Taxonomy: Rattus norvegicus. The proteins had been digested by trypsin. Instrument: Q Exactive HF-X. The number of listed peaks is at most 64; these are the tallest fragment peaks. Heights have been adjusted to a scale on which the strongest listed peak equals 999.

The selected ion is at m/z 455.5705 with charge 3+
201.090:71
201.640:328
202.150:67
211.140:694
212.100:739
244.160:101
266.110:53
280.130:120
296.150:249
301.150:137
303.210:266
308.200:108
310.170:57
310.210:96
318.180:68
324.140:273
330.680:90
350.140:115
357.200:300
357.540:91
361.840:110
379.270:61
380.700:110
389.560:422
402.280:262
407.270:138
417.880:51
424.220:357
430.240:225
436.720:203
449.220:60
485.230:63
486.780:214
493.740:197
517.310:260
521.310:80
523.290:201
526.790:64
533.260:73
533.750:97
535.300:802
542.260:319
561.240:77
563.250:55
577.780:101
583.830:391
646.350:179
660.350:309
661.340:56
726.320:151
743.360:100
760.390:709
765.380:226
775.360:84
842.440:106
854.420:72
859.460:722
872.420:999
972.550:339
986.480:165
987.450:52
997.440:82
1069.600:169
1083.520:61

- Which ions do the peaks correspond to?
  211.14 -> b2 | 310.17 -> y2 | 330.68 -> y6++ | 424.22 -> y4 | 436.72 -> y8++ | 485.23 -> y9-NH3++ | 493.74 -> y9++ | 523.29 -> y5 | 533.26 -> y10-H2O++ | 533.75 -> y10-NH3++ | 542.26 -> y10++ | 561.24 -> PNPDH internal | 577.78 -> y11++ | 660.35 -> y6 | 775.36 -> y7 | 854.42 -> y8-H2O | 872.42 -> y8 | 986.48 -> y9 | 1083.52 -> y10

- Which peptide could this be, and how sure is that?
  LPAPNPDHVGGYK 99%

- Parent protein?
  Electrogenic aspartate/glutamate antiporter SLC25A13, mitochondrial (Slc25a13, F1LZW6), residues 630 to 642.

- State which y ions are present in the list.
  y2, y4, y5, y6, y7, y8, y9, y10 and y11.

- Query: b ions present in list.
  b2.